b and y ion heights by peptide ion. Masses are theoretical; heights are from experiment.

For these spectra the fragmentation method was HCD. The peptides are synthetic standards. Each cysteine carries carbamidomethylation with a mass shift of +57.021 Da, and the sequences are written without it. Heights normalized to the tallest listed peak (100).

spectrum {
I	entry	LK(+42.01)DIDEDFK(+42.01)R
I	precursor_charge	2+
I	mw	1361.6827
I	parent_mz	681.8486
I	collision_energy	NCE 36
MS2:
175.119, 18.0 = y1
284.197, 27.0 = b2
345.224, 6.0 = y2
399.224, 35.0 = b3
492.293, 40.0 = y3
607.320, 18.0 = y4
625.307, 1.0 = y9++
736.362, 39.0 = y5
851.389, 48.0 = y6
964.473, 39.0 = y7
1079.500, 100.0 = y8
1249.606, 9.0 = y9
}

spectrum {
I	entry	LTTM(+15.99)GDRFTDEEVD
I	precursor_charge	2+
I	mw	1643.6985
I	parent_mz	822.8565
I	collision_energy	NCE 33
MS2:
134.045, 26.0 = y1
215.139, 42.0 = b2
233.113, 71.0 = y2
316.187, 4.0 = b3
463.222, 7.0 = b4
520.244, 11.0 = b5
577.761, 43.0 = b10++
591.749, 4.0 = y10++
635.271, 5.0 = b6
642.282, 45.0 = b11++
706.804, 29.0 = b12++
791.372, 20.0 = b7
938.440, 15.0 = b8
1010.443, 8.0 = y8
1039.488, 19.0 = b9
1125.469, 4.0 = y9
1154.515, 38.0 = b10
1182.491, 25.0 = y10
1283.557, 43.0 = b11
1329.526, 7.0 = y11
1412.600, 100.0 = b12
1430.574, 11.0 = y12
}

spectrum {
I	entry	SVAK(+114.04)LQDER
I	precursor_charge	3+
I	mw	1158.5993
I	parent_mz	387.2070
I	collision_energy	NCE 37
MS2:
175.119, 35.0 = y1
187.108, 23.0 = b2
304.162, 100.0 = y2
419.188, 16.0 = y3
547.247, 33.0 = y4
660.331, 75.0 = y5
}

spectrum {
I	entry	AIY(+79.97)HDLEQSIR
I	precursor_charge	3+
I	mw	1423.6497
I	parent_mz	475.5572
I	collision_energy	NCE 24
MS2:
175.119, 12.0 = y1
185.128, 11.0 = b2
252.150, 5.0 = y4++
288.203, 4.0 = y2
340.626, 13.0 = b5++
375.235, 34.0 = y3
397.168, 9.0 = b6++
461.689, 23.0 = b7++
499.257, 3.0 = y8++
503.294, 51.0 = y4
525.718, 4.0 = b8++
620.772, 100.0 = y9++
632.336, 31.0 = y5
677.314, 20.0 = y10++
680.244, 24.0 = b5
745.420, 3.0 = y6
793.328, 16.0 = b6
922.371, 11.0 = b7
}

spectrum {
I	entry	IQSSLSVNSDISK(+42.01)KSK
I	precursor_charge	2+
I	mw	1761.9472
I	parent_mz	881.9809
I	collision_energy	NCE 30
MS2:
234.145, 14.0 = y2
242.150, 93.0 = b2
329.182, 33.0 = b3
362.240, 12.0 = y3
416.214, 12.0 = b4
619.377, 29.0 = y5
717.894, 11.0 = y13++
732.461, 14.0 = y6
761.410, 60.0 = y14++
825.439, 18.0 = y15++
847.488, 15.0 = y7
934.520, 40.0 = y8
1048.563, 84.0 = y9
1147.632, 55.0 = y10
1234.664, 100.0 = y11
1347.748, 16.0 = y12
1434.780, 13.0 = y13
1521.812, 80.0 = y14
}

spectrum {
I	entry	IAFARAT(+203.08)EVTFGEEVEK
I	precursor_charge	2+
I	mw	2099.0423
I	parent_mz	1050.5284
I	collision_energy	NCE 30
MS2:
147.113, 66.0 = y1
276.155, 100.0 = y2
375.224, 80.0 = y3
504.266, 53.0 = y4
559.335, 31.0 = b5
630.372, 11.0 = b6
633.309, 14.0 = y5
690.330, 51.0 = y6
837.399, 40.0 = y7
938.447, 56.0 = y8
1037.515, 14.0 = y9
1263.658, 10.0 = b10
}

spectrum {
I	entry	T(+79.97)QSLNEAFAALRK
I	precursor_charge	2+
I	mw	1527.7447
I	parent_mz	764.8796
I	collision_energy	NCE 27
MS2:
147.113, 8.0 = y1
303.214, 22.0 = y2
310.080, 11.0 = b2
397.112, 8.0 = b3
416.298, 21.0 = y3
487.335, 36.0 = y4
510.285, 6.0 = y9++
558.372, 52.0 = y5
566.827, 17.0 = y10++
610.343, 72.0 = y11++
674.373, 65.0 = y12++
705.441, 68.0 = y6
776.478, 73.0 = y7
905.520, 46.0 = y8
1019.563, 100.0 = y9
1132.647, 72.0 = y10
1219.679, 76.0 = y11
1347.738, 7.0 = y12
}

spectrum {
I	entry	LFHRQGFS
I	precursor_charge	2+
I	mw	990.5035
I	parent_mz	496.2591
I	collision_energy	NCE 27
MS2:
106.050, 4.0 = y1
253.118, 5.0 = y2
261.160, 9.0 = b2
341.693, 2.0 = b5++
366.183, 100.0 = y6++
370.204, 13.0 = b6++
398.219, 11.0 = b3
439.717, 49.0 = y7++
443.738, 28.0 = b7++
554.320, 6.0 = b4
594.299, 26.0 = y5
682.378, 3.0 = b5
731.358, 75.0 = y6
739.400, 6.0 = b6
878.427, 15.0 = y7
886.468, 2.0 = b7
}

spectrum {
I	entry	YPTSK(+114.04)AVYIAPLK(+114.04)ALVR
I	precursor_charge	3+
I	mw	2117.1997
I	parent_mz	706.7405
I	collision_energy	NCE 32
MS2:
175.119, 9.0 = y1
261.123, 4.0 = b2
274.187, 4.0 = y2
362.171, 2.0 = b3
387.271, 2.0 = y3
407.269, 2.0 = y6++
431.227, 2.0 = b7++
455.795, 67.0 = y7++
458.309, 11.0 = y4
491.314, 12.0 = y8++
512.759, 6.0 = b8++
691.341, 5.0 = b5
700.446, 18.0 = y5
762.378, 7.0 = b6
813.531, 13.0 = y6
861.446, 16.0 = b7
910.583, 100.0 = y7
972.551, 2.0 = b16++
981.620, 38.0 = y8
1024.510, 19.0 = b8
1094.704, 8.0 = y9
1137.594, 3.0 = b9
1208.631, 6.0 = b10
1257.768, 4.0 = y10
}

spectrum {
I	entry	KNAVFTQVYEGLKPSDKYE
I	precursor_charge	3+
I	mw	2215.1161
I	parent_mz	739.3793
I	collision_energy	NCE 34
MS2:
148.060, 43.7 = y1
243.145, 15.6 = b2
311.124, 56.3 = y2
314.182, 15.6 = b3
413.251, 25.0 = b4
433.716, 3.1 = y7++
439.219, 18.7 = y3
444.751, 3.1 = b8++
518.769, 6.2 = y9++
554.246, 6.2 = y4
560.319, 25.0 = b5
583.290, 6.2 = y10++
619.314, 3.1 = b11++
641.278, 6.2 = y5
664.822, 6.2 = y11++
675.856, 3.1 = b12++
714.356, 3.1 = y12++
738.330, 100.0 = y6
789.425, 40.6 = b7
866.425, 31.2 = y7
888.494, 31.2 = b8
902.444, 6.2 = y15++
953.507, 9.4 = b17++
979.509, 6.2 = y8
1036.531, 21.9 = y9
1044.518, 6.2 = y18++
1051.557, 3.1 = b9
1165.573, 15.6 = y10
1237.621, 9.4 = b11
1328.637, 15.6 = y11
1350.705, 9.4 = b12
}

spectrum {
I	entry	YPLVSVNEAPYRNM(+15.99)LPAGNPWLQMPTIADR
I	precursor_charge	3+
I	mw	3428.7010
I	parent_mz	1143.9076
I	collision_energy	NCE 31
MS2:
175.119, 75.0 = y1
261.123, 100.0 = b2
290.146, 8.3 = y2
361.183, 13.9 = y3
374.207, 91.7 = b3
473.276, 47.2 = b4
474.267, 20.8 = y4
560.308, 16.7 = b5
664.345, 22.2 = y11++
672.367, 90.3 = y6
773.419, 6.9 = b7
785.396, 6.9 = y14++
803.408, 59.7 = y7
825.901, 18.1 = b14++
833.922, 12.5 = y15++
882.443, 9.7 = b15++
902.462, 11.1 = b8
931.467, 66.7 = y8
973.499, 5.6 = b9
1044.551, 58.3 = y9
1052.020, 11.1 = b19++
1100.546, 6.9 = b20++
1229.112, 22.2 = y21++
1230.630, 37.5 = y10
1233.615, 29.2 = b11
1264.630, 19.4 = y22++
1327.683, 69.4 = y11
1386.173, 13.9 = y24++
1441.726, 9.7 = y12
1479.224, 30.6 = y26++
1498.747, 19.4 = y13
1528.758, 8.3 = y27++
1569.784, 6.9 = y14
1570.788, 6.9 = b28++
1650.794, 9.7 = b14
1666.837, 22.2 = y15
1763.879, 8.3 = b15
}

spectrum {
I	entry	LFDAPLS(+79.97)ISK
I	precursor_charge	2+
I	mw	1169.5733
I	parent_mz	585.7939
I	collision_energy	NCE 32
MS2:
147.113, 42.0 = y1
234.145, 24.0 = y2
261.160, 64.0 = b2
347.229, 12.0 = y3
362.686, 13.0 = y6++
376.187, 100.0 = b3
447.224, 6.0 = b4
514.227, 13.0 = y4
529.252, 8.0 = y9++
724.364, 78.0 = y6
795.401, 80.0 = y7
910.428, 82.0 = y8
1057.497, 29.0 = y9
}